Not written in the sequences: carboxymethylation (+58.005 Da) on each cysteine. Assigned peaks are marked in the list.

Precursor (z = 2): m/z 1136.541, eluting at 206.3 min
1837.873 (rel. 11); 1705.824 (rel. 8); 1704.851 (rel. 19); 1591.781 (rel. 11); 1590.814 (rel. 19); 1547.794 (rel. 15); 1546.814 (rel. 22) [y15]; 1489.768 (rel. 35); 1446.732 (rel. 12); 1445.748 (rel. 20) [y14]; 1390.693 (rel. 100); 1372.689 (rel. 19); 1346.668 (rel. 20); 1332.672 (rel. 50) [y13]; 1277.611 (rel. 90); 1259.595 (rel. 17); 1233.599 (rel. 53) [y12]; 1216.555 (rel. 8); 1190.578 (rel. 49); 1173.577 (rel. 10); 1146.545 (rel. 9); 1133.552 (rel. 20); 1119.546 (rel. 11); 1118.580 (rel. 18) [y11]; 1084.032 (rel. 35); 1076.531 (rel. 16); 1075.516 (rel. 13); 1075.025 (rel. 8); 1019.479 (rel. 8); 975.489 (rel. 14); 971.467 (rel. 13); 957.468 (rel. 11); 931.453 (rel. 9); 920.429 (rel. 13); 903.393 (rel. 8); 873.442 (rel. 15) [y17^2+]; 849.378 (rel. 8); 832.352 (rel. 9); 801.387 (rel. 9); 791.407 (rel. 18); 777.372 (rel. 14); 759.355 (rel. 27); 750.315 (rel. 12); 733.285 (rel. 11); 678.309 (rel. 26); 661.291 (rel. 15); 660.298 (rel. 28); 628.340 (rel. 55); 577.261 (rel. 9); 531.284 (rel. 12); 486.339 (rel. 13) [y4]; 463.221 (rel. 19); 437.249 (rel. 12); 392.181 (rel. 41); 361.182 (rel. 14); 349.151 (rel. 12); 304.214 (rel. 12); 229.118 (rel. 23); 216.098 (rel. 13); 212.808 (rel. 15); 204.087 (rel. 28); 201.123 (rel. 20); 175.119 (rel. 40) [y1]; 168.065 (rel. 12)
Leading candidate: YTCTAQTIVDNSSASADLVVR
Certainty: strong, 90%
Runners-up: none
PTMs: only the fixed ones
Elemental formula: C94H154N26O37S
Monoisotopic mass: 2271.0689 Da
Intensity explained: 17%
Neutral mass: 2271.067 Da
Stretches of unproven order: Y1-T4, A5-Q6, N11-D17, L18-V20

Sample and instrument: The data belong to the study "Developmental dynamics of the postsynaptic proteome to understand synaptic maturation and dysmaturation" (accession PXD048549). The study covers Callithrix jacchus and Mus musculus. The study tracks how the protein composition of the postsynaptic density changes during brain development in mice (2 to 12 weeks) and common marmosets (0 to 24 months) using label-free proteomics of purified postsynaptic density fractions. This dataset holds a single marmoset brain run, so it supports no within-dataset comparison. Conditions of this sample: health: normal; time: adult; extract: postsynaptic density fraction. Digestion of the proteins employed trypsin. Fragmentation: HCD; instrument: Q Exactive HF-X.